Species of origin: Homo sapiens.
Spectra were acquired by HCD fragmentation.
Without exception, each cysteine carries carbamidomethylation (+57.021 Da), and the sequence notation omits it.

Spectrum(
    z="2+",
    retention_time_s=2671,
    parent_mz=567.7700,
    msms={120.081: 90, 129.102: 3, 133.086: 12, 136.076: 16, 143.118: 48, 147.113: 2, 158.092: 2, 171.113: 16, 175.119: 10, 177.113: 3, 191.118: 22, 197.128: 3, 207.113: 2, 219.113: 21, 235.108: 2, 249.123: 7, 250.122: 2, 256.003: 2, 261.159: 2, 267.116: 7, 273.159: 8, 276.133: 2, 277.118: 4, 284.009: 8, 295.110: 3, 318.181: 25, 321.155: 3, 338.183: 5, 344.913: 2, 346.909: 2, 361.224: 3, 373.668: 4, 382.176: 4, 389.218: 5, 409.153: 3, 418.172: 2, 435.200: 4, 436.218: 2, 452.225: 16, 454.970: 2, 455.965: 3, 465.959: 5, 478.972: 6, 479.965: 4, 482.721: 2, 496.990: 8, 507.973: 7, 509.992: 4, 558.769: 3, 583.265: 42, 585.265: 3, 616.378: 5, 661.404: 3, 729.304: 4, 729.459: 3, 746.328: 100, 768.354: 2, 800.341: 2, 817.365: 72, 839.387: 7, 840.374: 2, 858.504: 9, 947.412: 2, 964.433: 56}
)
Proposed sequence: GIFAYMNYR (high, 90%)
Mods: none
Chemical formula: C53H75N13O13S
Calculated monoisotopic mass: 1133.5328 Da
Precursor mass error: -6.5 ppm
Bonds covered: 7 of 8
Precursor neutral mass: 1133.525 Da
Explained peaks: 120.08 Imm-F, 136.08 Imm-Y, 143.12 a2, 158.09 y1-NH3, 171.11 b2, 175.12 y1, 191.12 int(FA-CO), 207.11 int(AY-CO), 219.11 int(FA), 235.11 int(AY), 261.16 int(IF), 267.12 int(YM-CO), 295.11 int(YM), 318.18 b3, 321.16 y2-NH3, 338.18 y2, 361.22 a4, 373.67 y5++, 382.18 int(FAY), 389.22 b4, 409.15 int(YMN), 435.20 y3-NH3, 452.23 y3, 482.72 y7++, 558.77 prec-H2O++, 583.27 y4, 729.30 y5-NH3, 746.33 y5, 800.34 y6-NH3, 817.37 y6, 947.41 y7-NH3, 964.43 y7